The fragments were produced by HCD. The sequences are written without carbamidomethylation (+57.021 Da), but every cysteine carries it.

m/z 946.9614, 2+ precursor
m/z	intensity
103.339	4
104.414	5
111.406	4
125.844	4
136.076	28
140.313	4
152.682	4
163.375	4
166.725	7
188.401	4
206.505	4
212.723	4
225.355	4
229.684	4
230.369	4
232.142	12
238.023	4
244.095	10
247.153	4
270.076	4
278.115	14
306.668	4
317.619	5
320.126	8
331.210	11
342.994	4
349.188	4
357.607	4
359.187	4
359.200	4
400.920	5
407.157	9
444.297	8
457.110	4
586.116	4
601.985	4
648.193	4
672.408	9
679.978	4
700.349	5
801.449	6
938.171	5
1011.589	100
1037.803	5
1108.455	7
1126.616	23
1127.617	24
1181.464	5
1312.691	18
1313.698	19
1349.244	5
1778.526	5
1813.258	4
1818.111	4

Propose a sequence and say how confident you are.
SSYNEWDPLEEVIVGR
Match confidence: very strong, 99%
Alternative assignments: none close

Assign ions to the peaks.
imm(Y)	136.08
y(2)	232.14
int(NE)	244.10
int(YN)	278.12
b(3)-H2O	320.13
y(3)	331.21
int(YNE)	407.16
y(4)	444.30
y(6)	672.41
y(7)	801.45
y(9)	1011.59
y(10)	1126.62
y(10) isotope	1127.62
y(11)	1312.69
y(11) isotope	1313.70

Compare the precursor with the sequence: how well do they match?
The deviation from the calculated m/z of 946.9549 is +6.9 ppm.

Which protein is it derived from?
Glycine amidinotransferase, mitochondrial (GATM, P50440), residues 67 to 82.

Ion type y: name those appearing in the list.
y2, y3, y4, y6, y7, y9, y10 and y11.